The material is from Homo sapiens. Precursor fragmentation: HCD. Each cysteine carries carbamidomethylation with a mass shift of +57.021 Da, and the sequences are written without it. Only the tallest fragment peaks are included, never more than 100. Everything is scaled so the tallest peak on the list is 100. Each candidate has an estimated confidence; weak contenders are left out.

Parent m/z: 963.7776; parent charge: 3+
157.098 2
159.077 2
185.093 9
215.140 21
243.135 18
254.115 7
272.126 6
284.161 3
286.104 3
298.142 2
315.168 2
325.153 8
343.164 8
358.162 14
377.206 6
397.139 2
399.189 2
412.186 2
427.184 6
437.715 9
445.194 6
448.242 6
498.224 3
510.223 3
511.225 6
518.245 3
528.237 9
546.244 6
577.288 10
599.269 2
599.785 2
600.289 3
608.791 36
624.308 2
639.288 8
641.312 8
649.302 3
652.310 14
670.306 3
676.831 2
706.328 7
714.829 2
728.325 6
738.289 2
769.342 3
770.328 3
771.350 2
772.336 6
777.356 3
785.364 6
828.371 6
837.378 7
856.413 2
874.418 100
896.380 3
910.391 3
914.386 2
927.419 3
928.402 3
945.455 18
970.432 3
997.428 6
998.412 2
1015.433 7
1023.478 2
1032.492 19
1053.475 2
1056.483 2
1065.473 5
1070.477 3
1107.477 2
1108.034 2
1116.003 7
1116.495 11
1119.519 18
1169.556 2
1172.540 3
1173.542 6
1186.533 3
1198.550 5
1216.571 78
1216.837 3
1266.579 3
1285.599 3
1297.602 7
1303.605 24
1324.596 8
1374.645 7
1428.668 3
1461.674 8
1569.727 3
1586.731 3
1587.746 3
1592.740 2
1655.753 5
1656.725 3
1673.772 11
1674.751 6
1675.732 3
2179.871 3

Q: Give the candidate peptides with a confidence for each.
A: LEDSTITGSHQQMSASPSSAPAEEATEK
Posterior probability: 99%

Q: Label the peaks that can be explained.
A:
  157.10 int SP-28
  159.08 int TG
  185.09 int SP
  215.14 a2
  243.14 b2
  254.12 int SPS-18
  272.13 int SPS
  298.14 int PAE
  343.16 int SASP
  358.16 b3
  377.21 y3
  427.18 b4-18
  437.72 y8^2+
  445.19 b4
  448.24 y4
  498.22 int PAEEA
  518.25 a5
  528.24 b5-18
  546.24 b5
  577.29 y5
  599.27 int PAEEAT
  599.79 y12-18^2+
  600.29 y12-18^2+ iso1
  608.79 y12^2+
  641.31 b6-18
  649.30 b12^2+
  652.31 y13^2+
  706.33 y6
  714.83 b13^2+
  777.36 y7
  828.37 b16-18^2+
  837.38 b16^2+
  856.41 y8-18
  874.42 y8
  945.46 y9
  1023.48 b10-18
  1032.49 y10
  1056.48 y21-18^2+
  1065.47 y21^2+
  1107.48 y22-17^2+
  1116.00 y22^2+
  1116.50 y22^2+ iso1
  1119.52 y11
  1169.56 b11
  1172.54 y23^2+
  1198.55 y12-18
  1216.57 y12
  1266.58 y25^2+
  1285.60 y13-18
  1297.60 b12
  1303.61 y13
  1374.65 y14
  1428.67 b13
  1461.67 y15
  1586.73 b15
  1587.75 b15 iso1
  1592.74 y16
  1655.75 b16-18
  1656.73 b16-17
  1673.77 b16

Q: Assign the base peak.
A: m/z 874.418 is due to y8, that is, the last 8 residues (PAEEATEK), charge 1+.

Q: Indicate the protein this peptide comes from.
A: Protein FAM153A (FAM153A, Q9UHL3), residues 246 to 273; the same sequence is also encoded elsewhere (other genes: 1).

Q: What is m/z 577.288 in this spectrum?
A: Assignment for m/z 577.288: y5, i.e. the last 5 residues (EATEK), charge 1+.